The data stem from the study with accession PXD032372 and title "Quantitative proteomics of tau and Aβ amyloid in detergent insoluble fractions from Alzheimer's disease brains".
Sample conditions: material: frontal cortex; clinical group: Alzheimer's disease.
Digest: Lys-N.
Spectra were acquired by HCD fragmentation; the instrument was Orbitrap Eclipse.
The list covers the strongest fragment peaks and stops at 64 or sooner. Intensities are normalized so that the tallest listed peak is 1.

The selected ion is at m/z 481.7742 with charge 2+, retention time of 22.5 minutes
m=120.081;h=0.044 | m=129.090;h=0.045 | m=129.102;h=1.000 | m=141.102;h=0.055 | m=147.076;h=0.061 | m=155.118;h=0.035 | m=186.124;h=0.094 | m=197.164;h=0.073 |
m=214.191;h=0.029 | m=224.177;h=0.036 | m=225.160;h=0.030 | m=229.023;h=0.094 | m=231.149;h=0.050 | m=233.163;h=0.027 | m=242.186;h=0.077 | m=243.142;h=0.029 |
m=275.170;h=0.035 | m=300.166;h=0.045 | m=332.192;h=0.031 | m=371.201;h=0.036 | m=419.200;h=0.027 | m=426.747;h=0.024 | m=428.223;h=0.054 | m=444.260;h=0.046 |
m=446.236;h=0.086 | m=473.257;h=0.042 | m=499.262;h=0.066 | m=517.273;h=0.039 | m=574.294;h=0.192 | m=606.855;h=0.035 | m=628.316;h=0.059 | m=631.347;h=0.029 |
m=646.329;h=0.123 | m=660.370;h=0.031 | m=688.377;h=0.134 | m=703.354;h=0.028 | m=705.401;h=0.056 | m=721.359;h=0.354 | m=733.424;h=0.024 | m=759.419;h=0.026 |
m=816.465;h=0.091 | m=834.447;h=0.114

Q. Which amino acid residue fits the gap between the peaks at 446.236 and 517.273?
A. gap=71.037; residue=alanine (A); residue mass=71.037

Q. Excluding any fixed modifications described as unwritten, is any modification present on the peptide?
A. Negative.

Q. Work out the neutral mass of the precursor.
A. Using (m/z − 1.00728) × 2, the mass is 961.534 Da.

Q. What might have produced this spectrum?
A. KLFGAGGGKAG
Match confidence: near certain

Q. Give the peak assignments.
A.
721.36	y9
574.29	y8
688.38	b8
834.45	y10
186.12	internal GK
816.47	b9
446.24	y6
242.19	b2
147.08	y2
444.26	b10^2
300.17	internal GGGK
120.08	immonium F
473.26	precursor-NH3^2
517.27	y7
224.18	b2-H2O
275.17	y3
332.19	y4
225.16	b2-NH3
214.19	a2
631.35	b7